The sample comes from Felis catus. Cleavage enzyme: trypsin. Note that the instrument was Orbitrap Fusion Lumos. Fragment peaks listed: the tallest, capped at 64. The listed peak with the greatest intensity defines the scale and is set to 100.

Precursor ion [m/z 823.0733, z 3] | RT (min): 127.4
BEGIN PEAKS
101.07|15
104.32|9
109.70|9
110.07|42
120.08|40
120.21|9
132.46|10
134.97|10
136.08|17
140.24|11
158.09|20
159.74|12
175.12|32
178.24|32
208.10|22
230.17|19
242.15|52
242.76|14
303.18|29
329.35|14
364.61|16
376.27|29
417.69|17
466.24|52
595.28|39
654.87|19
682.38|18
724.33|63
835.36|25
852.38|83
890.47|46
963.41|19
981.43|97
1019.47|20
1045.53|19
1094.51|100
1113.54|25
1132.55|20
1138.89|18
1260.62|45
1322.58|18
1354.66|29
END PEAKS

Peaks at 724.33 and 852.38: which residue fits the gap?
Peak-to-peak difference 128.05; matches glutamine (Q), residue mass 128.06.

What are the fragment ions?
101.07 = immonium Q | 110.07 = immonium H | 120.08 = immonium F | 136.08 = immonium Y | 158.09 = y1-NH3 | 175.12 = y1 | 242.15 = b2 | 303.18 = y2 | 417.69 = y6-H2O++ | 466.24 = y3 | 595.28 = y4 | 724.33 = y5 | 835.36 = y6-NH3 | 852.38 = y6 | 963.41 = y7-H2O | 981.43 = y7 | 1094.51 = y8 | 1113.54 = b9 | 1260.62 = b10 | 1354.66 = y10

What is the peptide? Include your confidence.
LQQLFNHTMFILEQEEYQR, almost certain

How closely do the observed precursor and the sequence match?
Theory gives m/z 823.0740; the error is then -0.9 ppm.

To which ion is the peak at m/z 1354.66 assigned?
The peak at m/z 1354.66 is y10: the last 10 residues (FILEQEEYQR), charge 1+.

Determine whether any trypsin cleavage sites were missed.
No, none.

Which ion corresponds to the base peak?
m/z 1094.51 is y8: the last 8 residues (LEQEEYQR), charge 1+.